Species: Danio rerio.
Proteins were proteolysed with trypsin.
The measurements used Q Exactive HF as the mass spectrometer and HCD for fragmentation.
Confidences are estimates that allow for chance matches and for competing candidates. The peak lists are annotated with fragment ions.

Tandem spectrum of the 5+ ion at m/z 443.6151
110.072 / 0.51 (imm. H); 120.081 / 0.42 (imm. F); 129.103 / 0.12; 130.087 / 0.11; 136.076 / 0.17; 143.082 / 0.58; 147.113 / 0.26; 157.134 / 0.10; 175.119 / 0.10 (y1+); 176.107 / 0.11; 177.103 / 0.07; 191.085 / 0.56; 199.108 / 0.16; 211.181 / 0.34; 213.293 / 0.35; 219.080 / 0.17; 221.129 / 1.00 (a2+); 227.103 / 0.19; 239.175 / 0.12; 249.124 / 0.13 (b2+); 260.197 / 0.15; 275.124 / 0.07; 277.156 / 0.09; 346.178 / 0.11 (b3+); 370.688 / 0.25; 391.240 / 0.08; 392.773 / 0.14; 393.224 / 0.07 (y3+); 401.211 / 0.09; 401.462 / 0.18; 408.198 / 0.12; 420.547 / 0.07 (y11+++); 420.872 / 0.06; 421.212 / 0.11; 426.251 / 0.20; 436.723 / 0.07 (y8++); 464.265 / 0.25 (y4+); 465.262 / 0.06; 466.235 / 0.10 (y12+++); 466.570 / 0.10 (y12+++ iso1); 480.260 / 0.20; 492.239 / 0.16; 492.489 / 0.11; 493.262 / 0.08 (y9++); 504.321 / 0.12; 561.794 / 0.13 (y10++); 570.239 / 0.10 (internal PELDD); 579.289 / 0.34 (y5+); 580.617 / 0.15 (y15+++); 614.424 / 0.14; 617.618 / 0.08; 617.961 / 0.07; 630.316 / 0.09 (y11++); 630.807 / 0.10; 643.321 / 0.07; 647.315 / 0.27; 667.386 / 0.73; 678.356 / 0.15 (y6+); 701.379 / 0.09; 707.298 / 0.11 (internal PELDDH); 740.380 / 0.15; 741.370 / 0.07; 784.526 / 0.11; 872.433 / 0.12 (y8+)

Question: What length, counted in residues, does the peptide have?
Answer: It has 19 residues.

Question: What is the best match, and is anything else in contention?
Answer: TFPELDDHHHLGHVDAAFR, probability 99%

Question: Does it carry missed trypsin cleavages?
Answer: None were missed.